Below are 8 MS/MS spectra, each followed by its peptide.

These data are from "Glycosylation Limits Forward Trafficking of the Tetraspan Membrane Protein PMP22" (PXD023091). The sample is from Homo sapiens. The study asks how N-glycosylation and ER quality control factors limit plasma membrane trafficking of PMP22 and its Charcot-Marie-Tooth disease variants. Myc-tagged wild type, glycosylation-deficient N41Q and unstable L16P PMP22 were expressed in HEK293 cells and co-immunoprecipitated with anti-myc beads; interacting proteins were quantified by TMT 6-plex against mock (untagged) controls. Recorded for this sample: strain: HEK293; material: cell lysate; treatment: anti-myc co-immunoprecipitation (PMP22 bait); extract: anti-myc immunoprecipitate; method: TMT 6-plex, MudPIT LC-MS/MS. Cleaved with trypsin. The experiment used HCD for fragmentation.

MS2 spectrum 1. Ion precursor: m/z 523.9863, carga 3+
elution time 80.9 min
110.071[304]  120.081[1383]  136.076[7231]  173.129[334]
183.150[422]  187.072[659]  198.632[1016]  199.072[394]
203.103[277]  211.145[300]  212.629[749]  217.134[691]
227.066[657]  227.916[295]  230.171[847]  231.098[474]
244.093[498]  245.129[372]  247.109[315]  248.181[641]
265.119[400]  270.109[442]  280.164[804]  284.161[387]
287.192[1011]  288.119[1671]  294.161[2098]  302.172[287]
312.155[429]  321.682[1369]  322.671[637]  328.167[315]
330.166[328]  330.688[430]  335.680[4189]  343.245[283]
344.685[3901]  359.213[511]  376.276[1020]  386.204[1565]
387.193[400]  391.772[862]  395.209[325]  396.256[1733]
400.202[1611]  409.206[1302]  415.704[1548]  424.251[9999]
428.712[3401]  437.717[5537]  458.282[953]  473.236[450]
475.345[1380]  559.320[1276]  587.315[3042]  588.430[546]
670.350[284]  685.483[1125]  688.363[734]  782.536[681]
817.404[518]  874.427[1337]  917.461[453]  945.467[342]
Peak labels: 376.276 y(1)+ +K[+229.1629], 475.345 y(2)+ +V, 588.430 y(3)+ +I, 685.483 y(4)+ +P, 343.245 y(4)++, 782.536 y(5)+ +P, 391.772 y(5)++, 330.166 b(3)+ +[+42.0106]-SSI, 199.072 b(2)-H2O+, 312.155 b(3)-H2O+, 302.172 a(3)+, 120.081 imm F, 230.171 whole tag
Candidate peptides:
#1 [+42.0106]-SSILPFTPPIVK[+229.1629] | high
Molecular formula: C73[13C]4H125N14[15N]O19
Calculated monoisotopic mass: 1568.9381 Da
Share of listed intensity explained: 12%
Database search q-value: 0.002
From protein: Mothers against decapentaplegic homolog 3 (SMAD3, P84022)
Organism: Homo sapiens
Measured neutral mass: 1568.937 Da

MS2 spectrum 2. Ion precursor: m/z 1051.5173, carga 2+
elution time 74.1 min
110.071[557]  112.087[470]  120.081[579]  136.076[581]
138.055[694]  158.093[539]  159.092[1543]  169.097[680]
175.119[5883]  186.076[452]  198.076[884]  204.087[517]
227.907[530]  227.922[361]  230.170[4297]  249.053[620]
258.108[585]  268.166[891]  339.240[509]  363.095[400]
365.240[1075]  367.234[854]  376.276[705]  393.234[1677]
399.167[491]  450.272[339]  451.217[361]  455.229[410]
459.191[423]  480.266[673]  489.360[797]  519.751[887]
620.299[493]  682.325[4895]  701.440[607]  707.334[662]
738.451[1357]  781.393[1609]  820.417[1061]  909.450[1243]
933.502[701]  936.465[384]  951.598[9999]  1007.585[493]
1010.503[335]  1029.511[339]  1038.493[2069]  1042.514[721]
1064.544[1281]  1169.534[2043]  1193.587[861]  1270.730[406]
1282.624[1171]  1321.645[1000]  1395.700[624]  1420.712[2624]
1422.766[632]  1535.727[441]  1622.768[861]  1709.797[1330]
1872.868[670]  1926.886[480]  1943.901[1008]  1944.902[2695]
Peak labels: 175.119 y(1)+ +R, 620.299 y(6)+, 707.334 y(7)+ +S, 820.417 y(8)+ +L, 933.502 y(9)+ +I, 1064.544 y(10)+ +M, 1193.587 y(11)+ +E, 1321.645 y(12)+ +Q, 1420.712 y(13)+ +V, 1535.727 y(14)+ +D, 1622.768 y(15)+ +S, 1709.797 y(16)+ +S, 393.234 b(1)+ +[+229.1629]-Y, 480.266 b(2)+ +S, 682.325 b(4)+ +SD, 781.393 b(5)+ +V, 909.450 b(6)+ +Q, 1038.493 b(7)+ +E, 1169.534 b(8)+ +M, 1282.624 b(9)+ +I, 1395.700 b(10)+ +L, 158.093 y(1)-NH3+, 365.240 a(1)+, 1010.503 a(7)+, 1042.514 precursor-H2O++, 258.108 QE internal, 112.087 imm R-NH3, 136.076 imm Y, 230.170 whole tag
Candidate peptides:
#1 [+229.1629]-YSSDVQEMILSSATADR | very high
Molecular formula: C85[13C]4H145N22[15N]O33S
Calculated monoisotopic mass: 2101.0200 Da
Share of listed intensity explained: 55%
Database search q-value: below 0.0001
From protein: Stalled ribosome sensor GCN1 (GCN1, Q92616)
Organism: Homo sapiens
Measured neutral mass: 2101.020 Da

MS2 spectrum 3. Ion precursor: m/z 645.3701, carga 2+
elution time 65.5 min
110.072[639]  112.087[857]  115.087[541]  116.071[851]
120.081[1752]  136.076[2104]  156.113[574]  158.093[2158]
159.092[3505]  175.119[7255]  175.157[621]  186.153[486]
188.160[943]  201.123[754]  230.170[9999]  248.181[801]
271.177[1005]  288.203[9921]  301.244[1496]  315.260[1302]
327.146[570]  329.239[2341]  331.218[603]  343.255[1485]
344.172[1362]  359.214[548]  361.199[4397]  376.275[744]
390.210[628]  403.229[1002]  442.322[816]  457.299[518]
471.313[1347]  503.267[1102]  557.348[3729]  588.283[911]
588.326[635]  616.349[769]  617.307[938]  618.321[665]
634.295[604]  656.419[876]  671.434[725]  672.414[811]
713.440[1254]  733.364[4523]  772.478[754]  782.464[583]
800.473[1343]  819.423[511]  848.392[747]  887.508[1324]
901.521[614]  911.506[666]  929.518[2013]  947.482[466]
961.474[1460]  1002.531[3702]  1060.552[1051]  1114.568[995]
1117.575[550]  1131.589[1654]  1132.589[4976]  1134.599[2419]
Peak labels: 175.119 y(1)+ +R, 288.203 y(2)+ +L, 403.229 y(3)+ +D, 819.423 y(7)+, 947.482 y(8)+ +Q, 343.255 b(1)+ +[+229.1629]-L, 471.313 b(2)+ +Q, 671.434 b(4)+ +SL, 772.478 b(5)+ +T, 887.508 b(6)+ +D, 1002.531 b(7)+ +D, 158.093 y(1)-NH3+, 271.177 y(2)-NH3+, 315.260 a(1)+, 112.087 imm R-NH3, 230.170 whole tag
Candidate peptides:
#1 [+229.1629]-LQSLTDDLR | high
Molecular formula: C52[13C]4H97N14[15N]O19
Calculated monoisotopic mass: 1288.7190 Da
Share of listed intensity explained: 41%
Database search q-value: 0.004
From protein: Leucine-rich repeat-containing protein 40 (LRRC40, Q9H9A6)
Organism: Homo sapiens
Measured neutral mass: 1288.726 Da

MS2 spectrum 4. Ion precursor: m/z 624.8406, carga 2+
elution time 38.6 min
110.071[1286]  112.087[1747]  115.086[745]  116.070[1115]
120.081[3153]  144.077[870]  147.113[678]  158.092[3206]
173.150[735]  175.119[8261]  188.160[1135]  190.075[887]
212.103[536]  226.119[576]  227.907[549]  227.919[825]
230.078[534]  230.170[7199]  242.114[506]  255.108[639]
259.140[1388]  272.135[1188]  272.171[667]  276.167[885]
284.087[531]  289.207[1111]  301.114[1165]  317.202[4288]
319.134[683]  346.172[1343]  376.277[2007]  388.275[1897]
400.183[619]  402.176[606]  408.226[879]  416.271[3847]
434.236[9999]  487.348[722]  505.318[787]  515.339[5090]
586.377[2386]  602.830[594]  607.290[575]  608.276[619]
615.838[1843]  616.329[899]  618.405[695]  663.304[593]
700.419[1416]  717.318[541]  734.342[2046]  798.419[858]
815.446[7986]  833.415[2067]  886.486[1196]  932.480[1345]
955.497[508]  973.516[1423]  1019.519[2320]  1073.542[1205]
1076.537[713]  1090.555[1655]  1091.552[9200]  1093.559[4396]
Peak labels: 175.119 y(1)+ +R, 276.167 y(2)+ +T, 434.236 y(4)+ +AS, 663.304 y(6)+ +ND, 734.342 y(7)+ +A, 833.415 y(8)+ +V, 932.480 y(9)+ +V, 317.202 b(1)+ +[+229.1629]-S, 416.271 b(2)+ +V, 515.339 b(3)+ +V, 586.377 b(4)+ +A, 700.419 b(5)+ +N, 815.446 b(6)+ +D, 886.486 b(7)+ +A, 973.516 b(8)+ +S, 158.092 y(1)-NH3+, 259.140 y(2)-NH3+, 346.172 y(3)-NH3+, 717.318 y(7)-NH3+, 798.419 b(6)-NH3+, 955.497 b(8)-H2O+, 289.207 a(1)+, 388.275 a(2)+, 487.348 a(3)+, 615.838 precursor-H2O++, 616.329 precursor-NH3++, 230.078 ND internal, 301.114 AND internal, 400.183 VAND internal, 112.087 imm R-NH3, 230.170 whole tag
Candidate peptides:
#1 [+229.1629]-SVVANDASTR | very high
Molecular formula: C48[13C]4H90N15[15N]O19
Calculated monoisotopic mass: 1247.6673 Da
Share of listed intensity explained: 64%
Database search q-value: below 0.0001
From protein: tRNA (guanine(26)-N(2))-dimethyltransferase (TRMT1, Q9NXH9)
Organism: Homo sapiens
Measured neutral mass: 1247.667 Da

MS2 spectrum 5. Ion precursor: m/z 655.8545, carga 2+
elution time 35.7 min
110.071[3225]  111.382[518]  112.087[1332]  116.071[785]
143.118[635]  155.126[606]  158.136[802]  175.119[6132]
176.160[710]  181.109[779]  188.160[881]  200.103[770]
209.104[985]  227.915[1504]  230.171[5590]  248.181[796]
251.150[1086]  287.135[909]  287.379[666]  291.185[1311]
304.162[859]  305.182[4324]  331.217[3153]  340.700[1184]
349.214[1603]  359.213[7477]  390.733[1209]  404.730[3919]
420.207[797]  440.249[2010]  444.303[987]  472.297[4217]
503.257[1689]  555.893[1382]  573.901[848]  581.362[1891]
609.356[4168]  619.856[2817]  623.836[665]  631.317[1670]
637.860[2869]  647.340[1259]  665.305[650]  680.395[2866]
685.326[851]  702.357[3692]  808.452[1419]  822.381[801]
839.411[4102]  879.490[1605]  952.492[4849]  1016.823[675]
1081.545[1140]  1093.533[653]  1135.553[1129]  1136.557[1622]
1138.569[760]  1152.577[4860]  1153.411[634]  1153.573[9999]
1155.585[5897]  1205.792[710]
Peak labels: 175.119 y(1)+ +R, 304.162 y(2)+ +E, 503.257 y(4)+ +AQ, 631.317 y(5)+ +Q, 702.357 y(6)+ +A, 839.411 y(7)+ +H, 420.207 y(7)++, 952.492 y(8)+ +L, 359.213 b(1)+ +[+229.1629]-E, 472.297 b(2)+ +L, 609.356 b(3)+ +H, 680.395 b(4)+ +A, 340.700 b(4)++, 808.452 b(5)+ +Q, 404.730 b(5)++, 879.490 b(6)+ +A, 440.249 b(6)++, 287.135 y(2)-NH3+, 685.326 y(6)-NH3+, 822.381 y(7)-NH3+, 331.217 a(1)+, 444.303 a(2)+, 581.362 a(3)+, 647.340 precursor-NH3++, 181.109 HA-CO internal, 200.103 AQ internal, 209.104 HA internal, 251.150 LH internal, 110.071 imm H, 112.087 imm R-NH3, 230.171 whole tag
Candidate peptides:
#1 [+229.1629]-ELHAQAQER | very high
Molecular formula: C52[13C]4H92N17[15N]O18
Calculated monoisotopic mass: 1309.6942 Da
Share of listed intensity explained: 59%
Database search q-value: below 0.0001
From protein: IQ calmodulin-binding motif-containing protein 1 (IQCB1, Q15051)
Organism: Homo sapiens
Measured neutral mass: 1309.694 Da

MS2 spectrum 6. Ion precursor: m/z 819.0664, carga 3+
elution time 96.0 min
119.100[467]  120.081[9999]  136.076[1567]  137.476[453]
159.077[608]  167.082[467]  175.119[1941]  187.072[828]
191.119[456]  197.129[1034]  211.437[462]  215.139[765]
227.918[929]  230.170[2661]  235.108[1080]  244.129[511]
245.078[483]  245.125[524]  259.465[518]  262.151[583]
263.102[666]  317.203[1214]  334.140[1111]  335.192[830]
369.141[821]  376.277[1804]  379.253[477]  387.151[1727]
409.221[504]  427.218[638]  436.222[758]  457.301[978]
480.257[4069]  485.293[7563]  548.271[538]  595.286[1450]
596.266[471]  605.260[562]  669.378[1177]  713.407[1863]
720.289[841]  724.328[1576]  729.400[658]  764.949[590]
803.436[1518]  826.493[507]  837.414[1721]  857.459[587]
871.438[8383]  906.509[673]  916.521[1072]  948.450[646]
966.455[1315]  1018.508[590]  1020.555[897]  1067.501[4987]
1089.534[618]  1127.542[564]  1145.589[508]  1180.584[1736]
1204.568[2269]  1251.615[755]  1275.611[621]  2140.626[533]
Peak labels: 175.119 y(1)+ +R, 262.151 y(2)+ +S, 409.221 y(3)+ +F, 480.257 y(4)+ +A, 595.286 y(5)+ +D, 724.328 y(6)+ +E, 837.414 y(7)+ +L, 966.455 y(8)+ +E, 1067.501 y(9)+ +T, 1180.584 y(10)+ +I, 1251.615 y(11)+ +A, 317.203 b(1)+ +[+229.1629]-S, 485.293 b(3)+ +PA, 669.378 b(5)+ +PS, 871.438 b(7)+ +SD, 1018.508 b(8)+ +F, 1089.534 b(9)+ +A, 1204.568 b(10)+ +D, 1275.611 b(11)+ +A, 245.125 y(2)-NH3+, 948.450 y(8)-H2O+, 457.301 a(3)+, 159.077 AD-CO internal, 187.072 AD internal, 197.129 IT-H2O internal, 215.139 IT internal, 235.108 FS internal, 245.078 ED internal, 263.102 DF internal, 334.140 DFA internal, 387.151 PSSD internal, 605.260 PSSDFA internal, 120.081 imm F, 230.170 whole tag
Candidate peptides:
#1 [+229.1629]-SPAPSSDFADAITELEDAFSR | very high
Molecular formula: C104[13C]4H164N25[15N]O39
Calculated monoisotopic mass: 2454.1754 Da
Share of listed intensity explained: 74%
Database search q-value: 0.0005
From protein: IQ motif and SEC7 domain-containing protein 1 (IQSEC1, Q6DN90)
Organism: Homo sapiens
Measured neutral mass: 2454.177 Da

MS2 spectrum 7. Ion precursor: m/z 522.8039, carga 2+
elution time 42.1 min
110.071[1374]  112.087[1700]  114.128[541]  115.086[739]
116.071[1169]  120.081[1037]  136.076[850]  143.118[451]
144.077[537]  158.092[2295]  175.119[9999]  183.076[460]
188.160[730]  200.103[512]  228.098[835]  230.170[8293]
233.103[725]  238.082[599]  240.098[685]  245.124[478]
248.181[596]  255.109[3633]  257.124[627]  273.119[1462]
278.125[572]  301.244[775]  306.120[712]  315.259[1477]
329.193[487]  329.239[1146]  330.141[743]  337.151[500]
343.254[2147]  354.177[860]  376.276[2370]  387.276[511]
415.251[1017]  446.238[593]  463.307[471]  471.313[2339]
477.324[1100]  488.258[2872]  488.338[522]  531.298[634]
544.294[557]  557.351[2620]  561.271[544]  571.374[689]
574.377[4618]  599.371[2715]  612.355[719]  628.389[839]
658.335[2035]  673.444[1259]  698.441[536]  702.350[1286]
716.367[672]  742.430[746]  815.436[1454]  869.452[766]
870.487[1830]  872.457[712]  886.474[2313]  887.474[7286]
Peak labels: 175.119 y(1)+ +R, 488.258 y(4)+ +ANQ, 716.367 y(6)+ +ID, 329.239 b(1)+ +[+229.1629]-V, 557.351 b(3)+ +ID, 628.389 b(4)+ +A, 742.430 b(5)+ +N, 870.487 b(6)+ +Q, 158.092 y(1)-NH3+, 301.244 a(1)+, 112.087 imm R-NH3, 230.170 whole tag
Candidate peptides:
#1 [+229.1629]-VIDANQR | high
Molecular formula: C41[13C]4H78N13[15N]O14
Calculated monoisotopic mass: 1043.5926 Da
Share of listed intensity explained: 35%
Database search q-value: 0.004
From protein: Oxysterol-binding protein-related protein 6 (OSBPL6, Q9BZF3)
Organism: Homo sapiens
Measured neutral mass: 1043.593 Da

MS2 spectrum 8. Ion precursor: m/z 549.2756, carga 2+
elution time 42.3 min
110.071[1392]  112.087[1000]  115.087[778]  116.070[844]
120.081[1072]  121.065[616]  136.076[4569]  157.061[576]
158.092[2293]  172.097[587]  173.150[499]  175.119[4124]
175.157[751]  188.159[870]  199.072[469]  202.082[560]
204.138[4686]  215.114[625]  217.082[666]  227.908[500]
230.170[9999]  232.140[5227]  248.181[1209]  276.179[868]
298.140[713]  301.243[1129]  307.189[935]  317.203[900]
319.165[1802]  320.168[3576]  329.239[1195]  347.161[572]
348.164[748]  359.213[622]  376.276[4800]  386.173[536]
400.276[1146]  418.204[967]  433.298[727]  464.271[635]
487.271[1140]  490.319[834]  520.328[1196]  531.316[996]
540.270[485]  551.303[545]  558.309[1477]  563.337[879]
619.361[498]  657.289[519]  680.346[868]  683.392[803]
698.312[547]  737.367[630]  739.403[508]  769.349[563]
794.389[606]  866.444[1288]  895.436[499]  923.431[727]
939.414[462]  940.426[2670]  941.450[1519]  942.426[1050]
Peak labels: 175.119 y(1)+ +R, 418.204 y(4)+ +GGE, 317.203 b(1)+ +[+229.1629]-S, 464.271 b(2)+ +F, 551.303 b(3)+ +S, 680.346 b(4)+ +E, 737.367 b(5)+ +G, 794.389 b(6)+ +G, 923.431 b(7)+ +E, 158.092 y(1)-NH3+, 895.436 a(7)+, 540.270 precursor-H2O++, 112.087 imm R-NH3, 120.081 imm F, 230.170 whole tag
Candidate peptides:
#1 [+229.1629]-SFSEGGER | very high
Molecular formula: C43[13C]4H73N12[15N]O17
Calculated monoisotopic mass: 1096.5352 Da
Share of listed intensity explained: 29%
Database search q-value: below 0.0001
From protein: mRNA decay activator protein ZFP36L1 (ZFP36L1, Q07352)
Organism: Homo sapiens
Measured neutral mass: 1096.537 Da